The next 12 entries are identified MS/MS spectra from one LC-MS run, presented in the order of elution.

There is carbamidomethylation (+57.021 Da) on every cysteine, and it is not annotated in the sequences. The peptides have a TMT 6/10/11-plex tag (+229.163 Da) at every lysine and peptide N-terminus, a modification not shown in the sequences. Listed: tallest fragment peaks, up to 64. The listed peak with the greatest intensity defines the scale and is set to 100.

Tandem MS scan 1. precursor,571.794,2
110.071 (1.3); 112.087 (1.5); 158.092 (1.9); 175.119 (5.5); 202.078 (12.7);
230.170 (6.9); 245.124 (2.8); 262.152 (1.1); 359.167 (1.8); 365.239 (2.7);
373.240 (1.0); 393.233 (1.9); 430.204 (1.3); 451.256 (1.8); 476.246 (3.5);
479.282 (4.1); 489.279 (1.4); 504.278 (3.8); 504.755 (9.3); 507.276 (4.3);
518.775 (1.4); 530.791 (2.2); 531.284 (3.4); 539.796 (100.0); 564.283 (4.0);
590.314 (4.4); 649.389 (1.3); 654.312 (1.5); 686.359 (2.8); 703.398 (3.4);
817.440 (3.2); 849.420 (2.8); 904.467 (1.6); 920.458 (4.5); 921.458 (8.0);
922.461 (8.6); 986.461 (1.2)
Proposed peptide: YNM[+15.9949]LNSR, probability 90%
Modified residues: oxidation on M3; Chemical formula: C45[13C]4H80N13[15N]O15S; Monoisotopic mass: 1141.5753 Da; Measured neutral mass: 1141.573 Da; Order not shown by the fragments: L4-N5
Ion assignments:
112.087,R-NH3 immonium
158.092,y1-NH3
175.119,y1
230.170,cleaved tag
245.124,y2-NH3
262.152,y2
359.167,y3-NH3
365.239,a1
393.233,b1
479.282,a2
489.279,y4
507.276,b2
539.796,parent-CH4SO++
590.314,b3-CH4SO
654.312,b3
686.359,y6-CH4SO
703.398,b4-CH4SO
817.440,b5-CH4SO
904.467,b6-CH4SO

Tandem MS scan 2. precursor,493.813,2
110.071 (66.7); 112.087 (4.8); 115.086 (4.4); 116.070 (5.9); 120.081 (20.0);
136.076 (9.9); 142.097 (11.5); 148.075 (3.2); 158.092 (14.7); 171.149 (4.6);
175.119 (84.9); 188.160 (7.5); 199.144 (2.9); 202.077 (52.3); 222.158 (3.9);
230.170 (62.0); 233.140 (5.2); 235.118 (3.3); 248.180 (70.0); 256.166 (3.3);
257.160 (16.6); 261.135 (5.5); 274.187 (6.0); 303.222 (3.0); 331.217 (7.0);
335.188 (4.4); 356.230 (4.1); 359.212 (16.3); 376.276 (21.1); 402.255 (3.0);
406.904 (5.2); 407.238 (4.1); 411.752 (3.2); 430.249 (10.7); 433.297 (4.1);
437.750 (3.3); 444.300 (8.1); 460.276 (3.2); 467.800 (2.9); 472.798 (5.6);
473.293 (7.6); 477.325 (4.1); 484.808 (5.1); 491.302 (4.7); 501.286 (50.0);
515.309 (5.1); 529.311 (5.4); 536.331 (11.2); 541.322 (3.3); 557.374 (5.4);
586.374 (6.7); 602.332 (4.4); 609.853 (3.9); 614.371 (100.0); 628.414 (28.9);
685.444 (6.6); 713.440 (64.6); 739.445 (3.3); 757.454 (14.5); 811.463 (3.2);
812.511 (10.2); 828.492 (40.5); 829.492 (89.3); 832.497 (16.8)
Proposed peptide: EAALVVR, probability 95%
Modified residues: only the fixed ones; Chemical formula: C41[13C]4H80N11[15N]O12; Monoisotopic mass: 985.6123 Da; Measured neutral mass: 985.611 Da; Order not shown by the fragments: none
Ion assignments:
112.087,R-NH3 immonium
158.092,y1-NH3
171.149,internal VV-CO
175.119,y1
199.144,internal VV
230.170,cleaved tag
256.166,internal AAL
257.160,y2-NH3
274.187,y2
331.217,a1
356.230,y3-NH3
359.212,b1
402.255,a2
430.249,b2
473.293,a3
484.808,parent-H2O++
501.286,b3
557.374,y5
586.374,a4
614.371,b4
628.414,y6
685.444,a5
713.440,b5
812.511,b6

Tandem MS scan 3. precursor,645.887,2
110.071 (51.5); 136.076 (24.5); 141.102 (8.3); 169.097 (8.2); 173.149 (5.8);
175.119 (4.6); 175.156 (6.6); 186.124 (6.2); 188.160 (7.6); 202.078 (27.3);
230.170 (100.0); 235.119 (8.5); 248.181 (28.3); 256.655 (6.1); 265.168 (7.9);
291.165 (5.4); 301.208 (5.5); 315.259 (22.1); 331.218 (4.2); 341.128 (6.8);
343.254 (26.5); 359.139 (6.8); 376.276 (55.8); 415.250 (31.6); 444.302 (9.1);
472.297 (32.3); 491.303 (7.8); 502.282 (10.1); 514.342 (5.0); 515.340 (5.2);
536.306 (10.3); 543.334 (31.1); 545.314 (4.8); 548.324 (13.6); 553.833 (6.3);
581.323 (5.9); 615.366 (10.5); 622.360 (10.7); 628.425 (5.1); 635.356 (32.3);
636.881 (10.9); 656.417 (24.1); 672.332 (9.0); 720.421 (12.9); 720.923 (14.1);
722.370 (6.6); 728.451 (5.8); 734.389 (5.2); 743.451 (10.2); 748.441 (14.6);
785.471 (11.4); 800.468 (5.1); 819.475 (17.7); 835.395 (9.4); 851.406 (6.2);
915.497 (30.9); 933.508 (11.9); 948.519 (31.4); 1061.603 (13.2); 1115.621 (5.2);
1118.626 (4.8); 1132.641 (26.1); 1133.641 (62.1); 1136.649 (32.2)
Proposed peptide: IEAISGDK, probability 99%
Modified residues: only the fixed ones; Chemical formula: C51[13C]8H101N11[15N]2O18; Monoisotopic mass: 1289.7597 Da; Measured neutral mass: 1289.759 Da; Order not shown by the fragments: none
Ion assignments:
230.170,cleaved tag
315.259,a1
343.254,b1
376.276,y1
444.302,a2
472.297,b2
491.303,y2
515.340,a3
543.334,b3
548.324,y3
628.425,a4
635.356,y4
636.881,parent-H2O++
656.417,b4
743.451,b5
748.441,y5
800.468,b6
819.475,y6
915.497,b7
948.519,y7

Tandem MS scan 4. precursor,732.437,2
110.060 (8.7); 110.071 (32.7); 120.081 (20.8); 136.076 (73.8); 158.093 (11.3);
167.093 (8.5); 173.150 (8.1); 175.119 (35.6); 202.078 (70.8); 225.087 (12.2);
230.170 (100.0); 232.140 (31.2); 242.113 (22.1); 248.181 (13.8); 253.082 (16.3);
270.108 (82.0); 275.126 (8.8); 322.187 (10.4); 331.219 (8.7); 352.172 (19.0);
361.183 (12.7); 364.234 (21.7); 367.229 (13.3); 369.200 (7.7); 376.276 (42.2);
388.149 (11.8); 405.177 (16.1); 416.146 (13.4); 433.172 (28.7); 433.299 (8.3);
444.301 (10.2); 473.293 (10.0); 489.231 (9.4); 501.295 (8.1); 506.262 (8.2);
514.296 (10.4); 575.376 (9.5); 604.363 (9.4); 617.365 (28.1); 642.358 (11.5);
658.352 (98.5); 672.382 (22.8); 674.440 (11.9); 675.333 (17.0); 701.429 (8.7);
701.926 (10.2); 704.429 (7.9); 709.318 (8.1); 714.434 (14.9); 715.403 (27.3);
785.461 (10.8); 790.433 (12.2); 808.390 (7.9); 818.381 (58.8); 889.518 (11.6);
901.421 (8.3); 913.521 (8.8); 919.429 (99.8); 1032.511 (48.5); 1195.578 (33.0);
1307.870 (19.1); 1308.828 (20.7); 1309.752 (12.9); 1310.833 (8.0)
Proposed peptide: TLMSQVAAGK, probability 90%
Modified residues: only the fixed ones; Chemical formula: C58[13C]8H116N14[15N]2O18S; Monoisotopic mass: 1462.8583 Da; Measured neutral mass: 1462.859 Da; Order not shown by the fragments: M3-Q5
Ion assignments:
230.170,cleaved tag
331.219,b1
376.276,y1
433.299,y2
444.301,b2
575.376,y4
674.440,y5
790.433,b5

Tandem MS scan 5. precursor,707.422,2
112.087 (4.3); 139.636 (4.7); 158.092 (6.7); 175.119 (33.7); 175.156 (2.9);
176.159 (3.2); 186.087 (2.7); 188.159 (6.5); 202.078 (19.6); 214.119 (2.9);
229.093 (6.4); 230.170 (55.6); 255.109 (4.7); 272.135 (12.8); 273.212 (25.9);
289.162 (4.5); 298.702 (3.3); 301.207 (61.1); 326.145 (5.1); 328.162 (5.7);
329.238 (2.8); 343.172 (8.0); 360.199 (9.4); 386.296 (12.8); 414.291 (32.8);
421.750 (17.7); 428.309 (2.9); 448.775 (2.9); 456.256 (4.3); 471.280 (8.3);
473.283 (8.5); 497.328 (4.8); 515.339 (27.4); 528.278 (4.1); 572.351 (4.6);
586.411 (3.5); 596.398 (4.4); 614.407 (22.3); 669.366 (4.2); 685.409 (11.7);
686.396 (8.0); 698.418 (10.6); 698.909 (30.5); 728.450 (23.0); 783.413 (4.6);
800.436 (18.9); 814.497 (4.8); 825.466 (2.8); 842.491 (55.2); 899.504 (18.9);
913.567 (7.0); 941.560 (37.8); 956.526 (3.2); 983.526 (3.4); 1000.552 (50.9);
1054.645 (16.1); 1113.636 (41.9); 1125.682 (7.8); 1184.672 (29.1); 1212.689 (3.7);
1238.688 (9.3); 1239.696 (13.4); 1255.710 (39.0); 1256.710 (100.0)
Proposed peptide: AITVNNVIANR, probability 99%
Modified residues: only the fixed ones; Chemical formula: C58[13C]4H109N18[15N]O18; Monoisotopic mass: 1412.8303 Da; Measured neutral mass: 1412.829 Da; Order not shown by the fragments: none
Ion assignments:
112.087,R-NH3 immonium
158.092,y1-NH3
175.119,y1
186.087,internal AN
214.119,internal VN
229.093,internal NN
230.170,cleaved tag
272.135,y2-NH3
273.212,a1
289.162,y2
301.207,b1
328.162,internal VNN
343.172,y3-NH3
360.199,y3
386.296,a2
414.291,b2
456.256,y4-NH3
473.283,y4
497.328,b3-H2O
515.339,b3
572.351,y5
586.411,a4
596.398,b4-H2O
614.407,b4
669.366,y6-NH3
686.396,y6
698.418,parent-H2O++
698.909,parent-NH3++
728.450,b5
783.413,y7-NH3
800.436,y7
814.497,a6
825.466,b6-NH3
842.491,b6
899.504,y8
913.567,a7
941.560,b7
983.526,y9-NH3
1000.552,y9
1054.645,b8
1113.636,y10
1125.682,b9

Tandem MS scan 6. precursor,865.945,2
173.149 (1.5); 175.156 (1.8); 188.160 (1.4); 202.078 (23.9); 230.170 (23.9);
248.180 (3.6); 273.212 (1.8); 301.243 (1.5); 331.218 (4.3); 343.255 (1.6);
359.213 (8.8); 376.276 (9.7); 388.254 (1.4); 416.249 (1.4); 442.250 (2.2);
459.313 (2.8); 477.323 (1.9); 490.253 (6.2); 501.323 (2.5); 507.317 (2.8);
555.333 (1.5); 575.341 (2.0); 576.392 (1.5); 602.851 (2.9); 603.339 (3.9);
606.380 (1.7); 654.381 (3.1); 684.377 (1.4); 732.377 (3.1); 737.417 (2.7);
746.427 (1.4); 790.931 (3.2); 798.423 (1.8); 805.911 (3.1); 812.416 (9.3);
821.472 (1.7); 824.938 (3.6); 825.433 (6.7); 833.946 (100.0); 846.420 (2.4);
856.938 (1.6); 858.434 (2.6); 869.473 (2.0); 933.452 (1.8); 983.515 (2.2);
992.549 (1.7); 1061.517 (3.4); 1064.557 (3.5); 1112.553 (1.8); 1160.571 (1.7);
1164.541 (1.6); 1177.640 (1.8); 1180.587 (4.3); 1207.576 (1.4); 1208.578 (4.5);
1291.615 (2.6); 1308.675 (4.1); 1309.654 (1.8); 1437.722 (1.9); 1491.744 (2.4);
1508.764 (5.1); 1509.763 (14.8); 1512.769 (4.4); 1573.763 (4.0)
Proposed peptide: EMIENSQFM[+15.9949]K, probability 99%
Modified residues: oxidation on M9; Chemical formula: C69[13C]8H125N15[15N]2O23S2; Monoisotopic mass: 1729.8785 Da; Measured neutral mass: 1729.875 Da; Order not shown by the fragments: none
Ion assignments:
230.170,cleaved tag
331.218,a1
359.213,b1
376.276,y1
459.313,y2-CH4SO
490.253,b2
575.341,a3
603.339,b3
606.380,y3-CH4SO
732.377,b4
821.472,y5-CH4SO
833.946,parent-CH4SO++
846.420,b5
856.938,parent-H2O++
933.452,b6
1061.517,b7
1064.557,y7-CH4SO
1177.640,y8-CH4SO
1180.587,a8
1208.578,b8
1291.615,b9-CH4SO
1308.675,y9-CH4SO

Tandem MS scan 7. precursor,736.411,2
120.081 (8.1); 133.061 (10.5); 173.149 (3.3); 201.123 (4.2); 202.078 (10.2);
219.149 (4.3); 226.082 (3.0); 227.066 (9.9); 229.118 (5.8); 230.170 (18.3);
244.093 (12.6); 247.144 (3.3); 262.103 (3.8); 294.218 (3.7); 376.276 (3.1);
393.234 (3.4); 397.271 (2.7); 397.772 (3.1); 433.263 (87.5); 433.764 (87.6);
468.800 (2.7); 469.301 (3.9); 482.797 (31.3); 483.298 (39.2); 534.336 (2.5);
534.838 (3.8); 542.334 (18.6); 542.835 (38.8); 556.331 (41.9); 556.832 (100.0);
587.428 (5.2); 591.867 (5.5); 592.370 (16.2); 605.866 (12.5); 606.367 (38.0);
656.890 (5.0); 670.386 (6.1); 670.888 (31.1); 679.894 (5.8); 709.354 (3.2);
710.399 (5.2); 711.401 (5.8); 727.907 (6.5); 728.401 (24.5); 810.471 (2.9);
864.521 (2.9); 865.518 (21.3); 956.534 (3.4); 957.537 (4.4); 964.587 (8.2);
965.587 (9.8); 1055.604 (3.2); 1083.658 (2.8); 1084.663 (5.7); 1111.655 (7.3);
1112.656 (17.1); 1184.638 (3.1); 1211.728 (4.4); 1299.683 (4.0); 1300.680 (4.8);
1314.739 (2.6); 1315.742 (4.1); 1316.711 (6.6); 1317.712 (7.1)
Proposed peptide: KYDVFVEN, probability 98%
Modified residues: only the fixed ones; Chemical formula: C63[13C]8H108N12[15N]2O19; Monoisotopic mass: 1470.8124 Da; Measured neutral mass: 1470.807 Da; Order not shown by the fragments: Y2-D3
Ion assignments:
120.081,F immonium
133.061,y1
230.170,cleaved tag
244.093,y2-H2O
262.103,y2
482.797,b4++
556.331,b5++
587.428,b1
605.866,b6++
670.386,b7++
727.907,parent-NH3++
865.518,b3
964.587,b4
965.587,b4 13C
1083.658,a5
1111.655,b5

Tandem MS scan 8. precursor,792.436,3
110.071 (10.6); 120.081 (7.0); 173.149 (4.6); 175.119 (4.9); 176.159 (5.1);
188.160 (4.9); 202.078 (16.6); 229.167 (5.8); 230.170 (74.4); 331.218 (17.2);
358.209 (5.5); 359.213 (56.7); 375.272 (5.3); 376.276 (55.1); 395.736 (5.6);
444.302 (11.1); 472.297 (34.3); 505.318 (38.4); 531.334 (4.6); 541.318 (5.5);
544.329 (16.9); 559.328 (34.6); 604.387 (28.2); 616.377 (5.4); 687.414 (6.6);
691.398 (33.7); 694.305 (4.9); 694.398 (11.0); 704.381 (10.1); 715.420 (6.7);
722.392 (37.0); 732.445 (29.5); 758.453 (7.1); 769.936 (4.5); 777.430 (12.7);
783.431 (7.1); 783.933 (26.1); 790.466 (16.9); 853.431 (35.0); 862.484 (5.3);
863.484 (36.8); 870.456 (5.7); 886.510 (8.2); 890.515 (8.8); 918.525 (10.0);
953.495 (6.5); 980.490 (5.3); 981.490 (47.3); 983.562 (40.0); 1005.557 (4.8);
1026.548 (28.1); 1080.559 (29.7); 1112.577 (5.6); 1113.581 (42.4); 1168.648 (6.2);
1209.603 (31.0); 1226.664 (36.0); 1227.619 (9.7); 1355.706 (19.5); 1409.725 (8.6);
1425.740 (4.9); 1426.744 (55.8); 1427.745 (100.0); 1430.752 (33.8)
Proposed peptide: ASGVFVQSTTGQPGAAATIQVR, probability 90%
Modified residues: only the fixed ones; Chemical formula: C100[13C]4H172N29[15N]O33; Monoisotopic mass: 2374.2808 Da; Measured neutral mass: 2374.286 Da; Order not shown by the fragments: A1-V4, G11-Q12, G14-A15, T18-V21
Ion assignments:
120.081,F immonium
175.119,y1
230.170,cleaved tag
544.329,b4
616.377,y5
687.414,y6
691.398,b5
758.453,y7
790.466,b6
886.510,y9
918.525,b7
983.562,y10
1005.557,b8
1168.648,y12

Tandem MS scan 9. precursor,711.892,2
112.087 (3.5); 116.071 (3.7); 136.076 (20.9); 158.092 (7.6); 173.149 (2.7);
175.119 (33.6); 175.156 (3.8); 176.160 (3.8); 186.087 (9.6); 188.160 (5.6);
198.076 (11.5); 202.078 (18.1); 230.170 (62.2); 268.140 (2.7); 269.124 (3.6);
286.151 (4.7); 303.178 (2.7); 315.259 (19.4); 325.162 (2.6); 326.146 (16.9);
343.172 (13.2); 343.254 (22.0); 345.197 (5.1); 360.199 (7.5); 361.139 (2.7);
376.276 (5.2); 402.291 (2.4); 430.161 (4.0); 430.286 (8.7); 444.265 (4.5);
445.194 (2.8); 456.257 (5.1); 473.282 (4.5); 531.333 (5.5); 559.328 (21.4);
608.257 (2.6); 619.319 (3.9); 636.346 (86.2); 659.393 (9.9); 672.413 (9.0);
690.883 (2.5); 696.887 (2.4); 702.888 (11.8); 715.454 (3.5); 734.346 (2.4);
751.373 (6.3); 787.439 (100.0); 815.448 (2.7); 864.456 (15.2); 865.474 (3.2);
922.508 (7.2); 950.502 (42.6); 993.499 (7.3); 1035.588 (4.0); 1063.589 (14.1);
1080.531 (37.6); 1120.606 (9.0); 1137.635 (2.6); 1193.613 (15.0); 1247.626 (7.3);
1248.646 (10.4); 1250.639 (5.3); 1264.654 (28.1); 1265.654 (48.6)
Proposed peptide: LSELDYIGQR, probability 99%
Modified residues: only the fixed ones; Chemical formula: C60[13C]4H104N15[15N]O20; Monoisotopic mass: 1421.7717 Da; Measured neutral mass: 1421.769 Da; Order not shown by the fragments: none
Ion assignments:
112.087,R-NH3 immonium
136.076,Y immonium
158.092,y1-NH3
175.119,y1
186.087,internal GQ
230.170,cleaved tag
286.151,y2-NH3
303.178,y2
315.259,a1
343.172,y3-NH3
343.254,b1
360.199,y3
402.291,a2
430.286,b2
445.194,internal SELD
456.257,y4-NH3
473.282,y4
531.333,a3
559.328,b3
619.319,y5-NH3
636.346,y5
672.413,b4
702.888,parent-H2O++
734.346,y6-NH3
751.373,y6
787.439,b5
864.456,y7
922.508,a6
950.502,b6
993.499,y8
1035.588,a7
1063.589,b7
1080.531,y9
1120.606,b8

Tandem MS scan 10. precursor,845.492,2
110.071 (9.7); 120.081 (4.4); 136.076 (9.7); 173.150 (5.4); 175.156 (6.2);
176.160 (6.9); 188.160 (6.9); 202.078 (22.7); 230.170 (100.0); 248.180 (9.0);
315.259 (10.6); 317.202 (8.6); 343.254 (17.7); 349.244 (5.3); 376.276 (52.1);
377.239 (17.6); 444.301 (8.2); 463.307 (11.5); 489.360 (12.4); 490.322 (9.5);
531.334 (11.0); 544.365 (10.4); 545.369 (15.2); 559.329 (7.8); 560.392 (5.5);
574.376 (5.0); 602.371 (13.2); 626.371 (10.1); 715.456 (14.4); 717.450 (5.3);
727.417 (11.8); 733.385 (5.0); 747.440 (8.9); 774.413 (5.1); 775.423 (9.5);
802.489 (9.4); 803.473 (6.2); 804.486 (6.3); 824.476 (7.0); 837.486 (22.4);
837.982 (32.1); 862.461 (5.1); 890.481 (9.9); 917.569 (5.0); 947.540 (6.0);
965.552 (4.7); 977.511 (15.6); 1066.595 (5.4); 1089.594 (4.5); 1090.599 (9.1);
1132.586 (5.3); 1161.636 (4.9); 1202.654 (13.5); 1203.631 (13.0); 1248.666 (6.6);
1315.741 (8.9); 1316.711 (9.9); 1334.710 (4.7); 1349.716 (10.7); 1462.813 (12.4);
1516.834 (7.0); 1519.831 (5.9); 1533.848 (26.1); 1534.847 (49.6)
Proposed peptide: SLENTINEAIK, probability 90%
Modified residues: only the fixed ones; Chemical formula: C68[13C]8H130N16[15N]2O24; Monoisotopic mass: 1688.9714 Da; Measured neutral mass: 1688.969 Da; Order not shown by the fragments: L2-E3, N4-T5, N7-E8
Ion assignments:
230.170,cleaved tag
317.202,b1
376.276,y1
489.360,y2
531.334,a3
559.329,b3
560.392,y3
774.413,b5
803.473,y5

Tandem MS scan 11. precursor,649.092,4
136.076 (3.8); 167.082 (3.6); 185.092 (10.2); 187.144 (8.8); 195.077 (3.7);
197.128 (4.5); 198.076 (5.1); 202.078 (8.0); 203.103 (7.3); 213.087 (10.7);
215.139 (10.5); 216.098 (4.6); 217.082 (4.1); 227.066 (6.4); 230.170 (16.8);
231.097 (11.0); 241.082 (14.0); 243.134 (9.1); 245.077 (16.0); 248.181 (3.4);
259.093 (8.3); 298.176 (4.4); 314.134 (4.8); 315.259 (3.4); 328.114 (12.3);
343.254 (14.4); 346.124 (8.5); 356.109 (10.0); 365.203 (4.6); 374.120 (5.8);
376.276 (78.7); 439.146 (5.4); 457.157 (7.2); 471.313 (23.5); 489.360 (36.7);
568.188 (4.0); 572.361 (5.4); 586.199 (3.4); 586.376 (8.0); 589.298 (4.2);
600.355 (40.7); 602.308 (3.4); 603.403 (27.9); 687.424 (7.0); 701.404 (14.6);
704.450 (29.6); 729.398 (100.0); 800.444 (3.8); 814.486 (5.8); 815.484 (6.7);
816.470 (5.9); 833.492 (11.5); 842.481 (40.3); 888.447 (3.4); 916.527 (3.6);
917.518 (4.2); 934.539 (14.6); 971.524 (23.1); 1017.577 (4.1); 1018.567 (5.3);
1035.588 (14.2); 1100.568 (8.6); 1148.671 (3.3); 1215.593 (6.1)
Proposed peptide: LQEELEEDETLTTETNLK, probability 99%
Modified residues: only the fixed ones; Chemical formula: C105[13C]8H187N23[15N]2O43; Monoisotopic mass: 2592.3424 Da; Measured neutral mass: 2592.339 Da; Order not shown by the fragments: E9-T10
Ion assignments:
185.092,internal TT-H2O
187.144,internal TL-CO
197.128,internal TL-H2O
203.103,internal TT
213.087,internal ET-H2O
215.139,internal TL
216.098,internal TN
217.082,internal ED-CO
227.066,internal ED-H2O
230.170,cleaved tag
231.097,internal ET
241.082,internal EE-H2O
243.134,internal EL
245.077,internal ED
259.093,internal EE
315.259,a1
328.114,internal DET-H2O
343.254,b1
346.124,internal DET
356.109,internal EED-H2O
374.120,internal EED
376.276,y1
471.313,b2
489.360,y2
572.361,a3
586.376,y3-NH3
600.355,b3
603.403,y3
687.424,y4-NH3
701.404,a4
704.450,y4
729.398,b4
814.486,a5
815.484,y5-H2O
816.470,y5-NH3
833.492,y5
842.481,b5
916.527,y6-H2O
917.518,y6-NH3
934.539,y6
971.524,b6
1017.577,y7-H2O
1018.567,y7-NH3
1035.588,y7
1100.568,b7
1148.671,y8
1215.593,b8

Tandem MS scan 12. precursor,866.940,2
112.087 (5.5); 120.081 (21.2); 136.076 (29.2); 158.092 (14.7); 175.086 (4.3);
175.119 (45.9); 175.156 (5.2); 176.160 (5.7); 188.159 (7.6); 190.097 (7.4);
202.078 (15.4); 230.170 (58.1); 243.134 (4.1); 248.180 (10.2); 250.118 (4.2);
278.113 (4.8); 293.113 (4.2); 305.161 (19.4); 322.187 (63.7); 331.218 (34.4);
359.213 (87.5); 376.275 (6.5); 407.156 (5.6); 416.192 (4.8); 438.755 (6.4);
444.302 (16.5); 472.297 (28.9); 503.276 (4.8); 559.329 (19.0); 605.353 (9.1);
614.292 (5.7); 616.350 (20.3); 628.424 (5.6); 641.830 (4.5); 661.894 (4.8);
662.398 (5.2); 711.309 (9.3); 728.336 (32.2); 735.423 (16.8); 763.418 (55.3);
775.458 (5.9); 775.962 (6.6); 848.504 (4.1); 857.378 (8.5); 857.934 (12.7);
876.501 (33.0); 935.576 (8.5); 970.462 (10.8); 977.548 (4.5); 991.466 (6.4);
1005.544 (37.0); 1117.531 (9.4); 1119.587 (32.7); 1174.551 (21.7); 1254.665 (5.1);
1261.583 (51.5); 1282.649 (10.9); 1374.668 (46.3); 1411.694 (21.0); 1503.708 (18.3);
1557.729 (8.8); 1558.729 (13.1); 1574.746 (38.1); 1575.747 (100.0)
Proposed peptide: EISGFLENYEFR, probability 99%
Modified residues: only the fixed ones; Chemical formula: C77[13C]4H118N17[15N]O24; Monoisotopic mass: 1731.8671 Da; Measured neutral mass: 1731.865 Da; Order not shown by the fragments: none
Ion assignments:
112.087,R-NH3 immonium
120.081,F immonium
136.076,Y immonium
158.092,y1-NH3
175.119,y1
230.170,cleaved tag
243.134,internal LE
250.118,internal NY-CO
278.113,internal NY
293.113,internal YE
305.161,y2-NH3
322.187,y2
331.218,a1
359.213,b1
407.156,internal ENY
444.302,a2
472.297,b2
559.329,b3
614.292,y4
616.350,b4
711.309,y5-NH3
728.336,y5
735.423,a5
763.418,b5
848.504,a6
857.378,y6
857.934,parent-H2O++
876.501,b6
970.462,y7
977.548,a7
1005.544,b7
1117.531,y8
1119.587,b8
1174.551,y9
1261.583,y10
1282.649,b9
1374.668,y11
1411.694,b10

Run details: Sample source (organism): Chryseobacterium sp. P567. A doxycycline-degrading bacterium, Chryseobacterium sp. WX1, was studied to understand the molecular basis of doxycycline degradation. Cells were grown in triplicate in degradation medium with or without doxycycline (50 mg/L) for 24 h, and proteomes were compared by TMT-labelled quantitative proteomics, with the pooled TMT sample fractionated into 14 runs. Cells lysed in 8 M urea/1% SDS with sonication, BCA quantified, reduced, alkylated, digested; peptides TMT-labelled, pooled, fractionated by high-pH C18 UPLC; fractions analysed on Orbitrap Exploris 480. Conditions of this sample: strain: WX1; material: cells; time: 24 h; medium: doxycycline degradation medium. Digestion protease: trypsin. The measurements used Orbitrap Exploris 480 as the mass spectrometer and HCD for fragmentation.